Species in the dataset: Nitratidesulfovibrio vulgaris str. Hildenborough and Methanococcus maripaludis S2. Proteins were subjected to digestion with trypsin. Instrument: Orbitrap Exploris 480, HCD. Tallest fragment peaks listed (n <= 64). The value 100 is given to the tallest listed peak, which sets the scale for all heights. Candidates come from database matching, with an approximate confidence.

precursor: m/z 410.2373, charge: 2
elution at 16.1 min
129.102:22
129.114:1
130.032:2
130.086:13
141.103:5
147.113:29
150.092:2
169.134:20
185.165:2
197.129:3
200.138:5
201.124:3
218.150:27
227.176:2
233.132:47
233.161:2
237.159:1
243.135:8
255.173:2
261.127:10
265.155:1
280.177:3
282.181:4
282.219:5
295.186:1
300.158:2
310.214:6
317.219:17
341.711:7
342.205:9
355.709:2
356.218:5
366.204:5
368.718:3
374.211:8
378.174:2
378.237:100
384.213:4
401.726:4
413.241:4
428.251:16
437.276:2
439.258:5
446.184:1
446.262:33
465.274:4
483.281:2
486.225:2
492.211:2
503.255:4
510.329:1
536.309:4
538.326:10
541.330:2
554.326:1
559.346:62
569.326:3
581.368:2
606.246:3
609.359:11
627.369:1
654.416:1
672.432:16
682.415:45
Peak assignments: y1-H2O at 129.102, y1-NH3 at 130.086, y1 at 147.113, b2-CH4SO at 197.129, y2-H2O at 200.138, y2-NH3 at 201.124, y2 at 218.150, LI internal at 227.176, a2 at 233.132, IE internal at 243.135, b2 at 261.127, y5++ at 280.177, EVA internal at 300.158, b3-CH4SO at 310.214, y3 at 317.219, IEV internal at 342.205, LIE internal at 356.218, b3 at 374.211, p-CH4SO++ at 378.237, p-NH3++ at 401.726, IEVA internal at 413.241, y4-H2O at 428.251, b4-CH4SO at 439.258, y4 at 446.262, b4 at 503.255, b5-CH4SO at 538.326, y5 at 559.346, b6-CH4SO at 609.359, y6-H2O at 654.416, y6 at 672.432
Plausible peptides:
  M(ox)LIEVAK - very high, 99%
Modified residues: oxidation on M1
Molecular formula: C36H66N8O11S
Theoretical neutral mass: 818.4572 Da
Share of listed intensity explained: 77%
Cleavages seen: 6 of 6
Observed mass: 818.460 Da